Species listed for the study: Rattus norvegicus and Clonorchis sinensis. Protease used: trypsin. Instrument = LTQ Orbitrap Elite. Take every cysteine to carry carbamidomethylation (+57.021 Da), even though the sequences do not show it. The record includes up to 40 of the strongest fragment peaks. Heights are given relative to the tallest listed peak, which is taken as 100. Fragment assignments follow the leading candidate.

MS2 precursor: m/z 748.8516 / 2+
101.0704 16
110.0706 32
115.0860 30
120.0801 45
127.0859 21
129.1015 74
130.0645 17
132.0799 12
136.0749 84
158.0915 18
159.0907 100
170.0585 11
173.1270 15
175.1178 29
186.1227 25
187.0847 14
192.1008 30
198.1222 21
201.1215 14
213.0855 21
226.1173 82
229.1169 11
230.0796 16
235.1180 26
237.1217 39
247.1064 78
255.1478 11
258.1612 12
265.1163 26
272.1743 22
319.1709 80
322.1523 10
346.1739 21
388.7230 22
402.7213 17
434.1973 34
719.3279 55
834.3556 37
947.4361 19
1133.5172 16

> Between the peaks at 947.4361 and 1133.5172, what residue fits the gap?
The step is 186.0811; tryptophan (W) has residue mass 186.0793 and matches it.

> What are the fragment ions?
y1 +R 175.1178
y3 +SG 319.1709
y4 +D 434.1973
y7 +GLD 719.3279
y8 +D 834.3556
y9 +I 947.4361
y10 +W 1133.5172
b2 +YT 265.1163
y1-NH3 158.0915
b2-H2O 247.1064
b3-H2O 346.1739
a2 237.1217
int TV-CO 173.1270
int TV 201.1215
int ID 229.1169
Imm-Y 136.0749
Imm-W 159.0907

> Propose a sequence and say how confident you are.
YTVWIDGLDDSGR (99%)

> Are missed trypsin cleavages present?
No.